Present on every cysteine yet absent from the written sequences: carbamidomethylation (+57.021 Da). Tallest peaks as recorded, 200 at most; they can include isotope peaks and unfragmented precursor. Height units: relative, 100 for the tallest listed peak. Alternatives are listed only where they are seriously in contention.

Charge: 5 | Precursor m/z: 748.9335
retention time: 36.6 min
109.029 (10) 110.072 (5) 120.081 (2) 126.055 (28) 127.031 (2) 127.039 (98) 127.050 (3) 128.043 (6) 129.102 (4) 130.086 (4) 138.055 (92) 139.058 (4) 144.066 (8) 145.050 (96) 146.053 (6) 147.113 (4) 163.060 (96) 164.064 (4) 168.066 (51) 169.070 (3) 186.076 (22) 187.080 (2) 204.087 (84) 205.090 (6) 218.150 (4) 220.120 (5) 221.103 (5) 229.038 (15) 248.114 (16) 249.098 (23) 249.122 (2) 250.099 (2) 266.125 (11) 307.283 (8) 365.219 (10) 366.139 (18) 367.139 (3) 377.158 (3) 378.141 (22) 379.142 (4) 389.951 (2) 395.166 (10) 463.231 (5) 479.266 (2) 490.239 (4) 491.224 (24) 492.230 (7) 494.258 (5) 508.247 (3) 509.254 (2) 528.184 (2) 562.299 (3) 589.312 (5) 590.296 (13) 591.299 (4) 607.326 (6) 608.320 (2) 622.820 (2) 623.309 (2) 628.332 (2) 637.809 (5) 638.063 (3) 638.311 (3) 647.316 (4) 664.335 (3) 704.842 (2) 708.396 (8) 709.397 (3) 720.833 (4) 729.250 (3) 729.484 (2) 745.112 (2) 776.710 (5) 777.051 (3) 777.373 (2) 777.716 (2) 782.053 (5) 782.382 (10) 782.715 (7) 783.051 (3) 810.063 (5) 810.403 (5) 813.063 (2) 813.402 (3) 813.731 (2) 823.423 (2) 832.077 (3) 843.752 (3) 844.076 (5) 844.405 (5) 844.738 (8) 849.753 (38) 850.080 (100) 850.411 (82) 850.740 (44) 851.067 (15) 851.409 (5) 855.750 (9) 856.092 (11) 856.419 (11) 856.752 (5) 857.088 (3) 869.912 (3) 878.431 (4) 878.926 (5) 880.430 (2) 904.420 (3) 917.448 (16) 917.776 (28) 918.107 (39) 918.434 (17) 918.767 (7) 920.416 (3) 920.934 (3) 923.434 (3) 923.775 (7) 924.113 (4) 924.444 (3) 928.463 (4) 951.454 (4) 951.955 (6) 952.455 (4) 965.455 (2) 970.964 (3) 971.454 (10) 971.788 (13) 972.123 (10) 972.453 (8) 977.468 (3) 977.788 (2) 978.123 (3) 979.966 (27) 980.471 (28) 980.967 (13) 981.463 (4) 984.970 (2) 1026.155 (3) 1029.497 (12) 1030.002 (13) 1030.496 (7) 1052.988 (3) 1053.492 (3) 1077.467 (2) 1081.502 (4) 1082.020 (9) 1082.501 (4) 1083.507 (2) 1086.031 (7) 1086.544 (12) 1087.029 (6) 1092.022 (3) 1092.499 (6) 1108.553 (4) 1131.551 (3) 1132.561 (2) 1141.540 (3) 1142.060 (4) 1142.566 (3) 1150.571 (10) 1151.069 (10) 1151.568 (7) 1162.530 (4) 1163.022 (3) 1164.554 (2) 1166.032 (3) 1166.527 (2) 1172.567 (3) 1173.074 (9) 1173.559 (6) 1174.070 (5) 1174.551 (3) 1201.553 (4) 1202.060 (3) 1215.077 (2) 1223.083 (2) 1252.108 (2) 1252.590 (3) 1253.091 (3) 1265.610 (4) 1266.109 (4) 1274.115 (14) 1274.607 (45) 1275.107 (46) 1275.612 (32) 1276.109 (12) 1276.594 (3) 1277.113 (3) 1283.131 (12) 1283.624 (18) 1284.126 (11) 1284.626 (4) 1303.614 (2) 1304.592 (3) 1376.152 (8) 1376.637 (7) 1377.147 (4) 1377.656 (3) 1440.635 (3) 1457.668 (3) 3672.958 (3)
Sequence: QHELVGPNLHHYN[Glycan:HexNAc2Hex6]DTLEFAK - 0.90
PTMs: an N-glycan of composition HexNAc2Hex6 on N13
Elemental formula: C158H242N32O72
Error: +1.4 ppm
Explained intensity: 29%
What each peak is: immonium H at 110.07, y1-H2O at 129.10, y1-NH3 at 130.09, ox HexNAc fragment at 138.06, ox HexNAc fragment isotope at 139.06, ox HexNAc fragment at 144.07, y1 at 147.11, ox HexNAc-2H2O at 168.07, ox HexNAc-2H2O isotope at 169.07, ox HexNAc-H2O at 186.08, ox HexNAc-H2O isotope at 187.08, ox HexNAc at 204.09, ox HexNAc isotope at 205.09, y2 at 218.15, b2-H2O at 248.11, b2-NH3 at 249.10, b2-NH3 isotope at 250.10, b2 at 266.13, y3 at 365.22, ox HexHexNAc at 366.14, ox HexHexNAc isotope at 367.14, b3-H2O at 377.16, b3-NH3 at 378.14, b3-NH3 isotope at 379.14, b3 at 395.17, int(HELV) at 479.27, b4-H2O at 490.24, b4-NH3 at 491.22, b4-NH3 isotope at 492.23, y4 at 494.26, b4 at 508.25, b4 isotope at 509.25, b5-H2O at 589.31, b5-NH3 at 590.30, b5-NH3 isotope at 591.30, b5 at 607.33, b6-NH3 at 647.32, b6 at 664.34, y6 at 708.40, y6 isotope at 709.40, Y1^3 at 855.75, b15-NH3^2 at 869.91, b15^2 at 878.43, b15^2 isotope at 878.93, Y2^3 at 923.43, Y2^3 isotope at 923.78, Y2^3 2nd isotope at 924.11, Y2^3 3rd isotope at 924.44, Y3^3 at 977.47, b10-NH3 at 1108.55, Y1^2 at 1283.13, Y1^2 isotope at 1283.62, Y1^2 2nd isotope at 1284.13, Y1^2 3rd isotope at 1284.63

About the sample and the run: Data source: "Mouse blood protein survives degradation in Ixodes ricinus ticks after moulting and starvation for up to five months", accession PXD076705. Sample species: Ixodes ricinus. The sample: material: whole tick protein extract (pooled ticks). Protease for the digest: trypsin. The mass spectrometer used was Q Exactive HF, with HCD as the fragmentation method.